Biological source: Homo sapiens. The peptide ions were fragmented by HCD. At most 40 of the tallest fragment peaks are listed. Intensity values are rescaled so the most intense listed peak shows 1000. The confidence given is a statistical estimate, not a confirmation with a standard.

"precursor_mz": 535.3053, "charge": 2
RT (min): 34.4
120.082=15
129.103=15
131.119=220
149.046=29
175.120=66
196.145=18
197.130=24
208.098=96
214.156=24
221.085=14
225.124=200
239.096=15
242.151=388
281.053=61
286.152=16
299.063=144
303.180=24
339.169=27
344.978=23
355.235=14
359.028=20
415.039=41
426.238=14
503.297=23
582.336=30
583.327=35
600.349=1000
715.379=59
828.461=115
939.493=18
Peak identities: 175.12 y1; 303.18 y2; 503.30 y4; 600.35 y5; 715.38 y6; 828.46 y7; 242.15 b2; 355.24 b3; 286.15 y2-17; 582.34 y5-18; 583.33 y5-17; 939.49 y8-17; 225.12 b2-17; 214.16 a2; 426.24 internal PSIQ
Leading candidate: LQIDPSIQR (very strong, 99%)
Mass error: +3.1 ppm; Matched intensity: 73%; Backbone bonds with an ion: 6 of 8; Protein match: Keratin, type II cytoskeletal 5 (KRT5, P13647); Position in protein: 155-163; Taxon: Homo sapiens; Observed mass: 1068.596 Da